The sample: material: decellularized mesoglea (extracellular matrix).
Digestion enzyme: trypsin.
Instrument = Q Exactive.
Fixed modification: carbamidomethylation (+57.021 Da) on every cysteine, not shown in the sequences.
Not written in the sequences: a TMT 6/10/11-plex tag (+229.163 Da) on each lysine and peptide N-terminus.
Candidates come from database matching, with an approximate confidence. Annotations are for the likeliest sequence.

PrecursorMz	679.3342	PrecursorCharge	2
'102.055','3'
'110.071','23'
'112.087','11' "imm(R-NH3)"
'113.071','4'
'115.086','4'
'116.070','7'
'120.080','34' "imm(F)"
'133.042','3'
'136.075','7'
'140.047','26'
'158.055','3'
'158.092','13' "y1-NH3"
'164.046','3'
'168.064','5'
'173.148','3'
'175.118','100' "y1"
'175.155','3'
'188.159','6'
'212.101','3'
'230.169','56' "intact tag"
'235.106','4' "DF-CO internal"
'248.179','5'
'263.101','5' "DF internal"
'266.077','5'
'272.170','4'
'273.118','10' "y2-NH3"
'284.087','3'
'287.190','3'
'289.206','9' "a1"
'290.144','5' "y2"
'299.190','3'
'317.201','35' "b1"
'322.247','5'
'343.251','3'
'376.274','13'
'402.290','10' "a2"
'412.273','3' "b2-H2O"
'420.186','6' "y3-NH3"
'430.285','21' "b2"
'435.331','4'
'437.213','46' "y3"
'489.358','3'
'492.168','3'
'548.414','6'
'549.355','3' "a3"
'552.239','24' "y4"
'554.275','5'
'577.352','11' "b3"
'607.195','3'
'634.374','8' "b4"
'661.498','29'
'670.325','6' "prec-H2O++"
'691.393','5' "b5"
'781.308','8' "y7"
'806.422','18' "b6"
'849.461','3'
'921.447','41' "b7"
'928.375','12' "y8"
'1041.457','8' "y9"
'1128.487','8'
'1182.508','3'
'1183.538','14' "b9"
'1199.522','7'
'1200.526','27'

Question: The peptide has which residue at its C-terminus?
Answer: R (arginine).

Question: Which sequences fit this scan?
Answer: SIFGGDDFDR (0.99)

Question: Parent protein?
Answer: VWFA domain-containing protein (NEMVEDRAFT_v1g210354, A7SD04), residues 271 to 280.

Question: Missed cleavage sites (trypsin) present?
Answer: No missed cleavages.

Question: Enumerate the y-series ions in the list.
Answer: y1, y2, y3, y4, y7, y8 and y9.